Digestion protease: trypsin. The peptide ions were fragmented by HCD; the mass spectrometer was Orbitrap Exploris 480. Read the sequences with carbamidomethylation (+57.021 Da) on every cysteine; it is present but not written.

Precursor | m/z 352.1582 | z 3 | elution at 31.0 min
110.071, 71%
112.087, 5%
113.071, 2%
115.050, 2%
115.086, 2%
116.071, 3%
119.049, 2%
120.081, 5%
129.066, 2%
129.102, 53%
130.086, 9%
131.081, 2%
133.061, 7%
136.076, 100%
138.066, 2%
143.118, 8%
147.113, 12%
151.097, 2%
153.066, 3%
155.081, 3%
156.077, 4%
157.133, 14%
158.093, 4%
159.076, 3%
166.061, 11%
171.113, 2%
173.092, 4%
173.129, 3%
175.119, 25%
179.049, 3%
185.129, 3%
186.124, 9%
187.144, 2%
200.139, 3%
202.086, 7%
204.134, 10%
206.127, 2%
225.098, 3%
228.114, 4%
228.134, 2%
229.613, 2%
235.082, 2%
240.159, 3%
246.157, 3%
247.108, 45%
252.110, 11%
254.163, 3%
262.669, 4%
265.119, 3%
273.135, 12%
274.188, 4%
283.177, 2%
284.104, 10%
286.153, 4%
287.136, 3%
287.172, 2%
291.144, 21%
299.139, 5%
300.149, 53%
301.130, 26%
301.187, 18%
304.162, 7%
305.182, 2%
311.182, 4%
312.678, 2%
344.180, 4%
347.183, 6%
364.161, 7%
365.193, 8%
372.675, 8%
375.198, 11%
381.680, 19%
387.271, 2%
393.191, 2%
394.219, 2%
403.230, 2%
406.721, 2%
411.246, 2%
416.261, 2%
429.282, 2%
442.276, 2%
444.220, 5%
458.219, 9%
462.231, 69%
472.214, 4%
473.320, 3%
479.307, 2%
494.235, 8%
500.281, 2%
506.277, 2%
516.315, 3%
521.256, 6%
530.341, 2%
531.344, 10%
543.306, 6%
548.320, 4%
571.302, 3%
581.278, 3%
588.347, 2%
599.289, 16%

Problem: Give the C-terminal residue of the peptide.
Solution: Arginine, written R.

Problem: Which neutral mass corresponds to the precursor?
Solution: 1053.453 Da; that is (m/z − 1.00728) times 3.

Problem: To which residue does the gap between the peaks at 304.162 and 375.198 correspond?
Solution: A gap of 71.036 fits alanine (A), residue mass 71.037.

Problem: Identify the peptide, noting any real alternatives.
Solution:
* EYYHSAER, probability 99%

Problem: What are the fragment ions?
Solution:
| m/z | ion |
|---|---|
| 136.076 | imm. Y |
| 110.071 | imm. H |
| 462.231 | y4 |
| 300.149 | y5++ |
| 301.130 | internal-YH |
| 175.119 | y1 |
| 291.144 | y5-H2O++ |
| 381.680 | y6++ |
| 599.289 | y5 |
| 273.135 | internal-YH-CO |
| 375.198 | y3 |
| 372.675 | y6-H2O++ |
| 304.162 | y2 |
| 444.220 | y4-H2O |
| 112.087 | imm. R-NH3 |
| 158.093 | y1-NH3 |
| 286.153 | y2-H2O |
| 159.076 | internal-SA |
| 265.119 | a2 |
| 225.098 | internal-HS |
| 581.278 | y5-H2O |
| 287.136 | y2-NH3 |
| 131.081 | internal-SA-CO |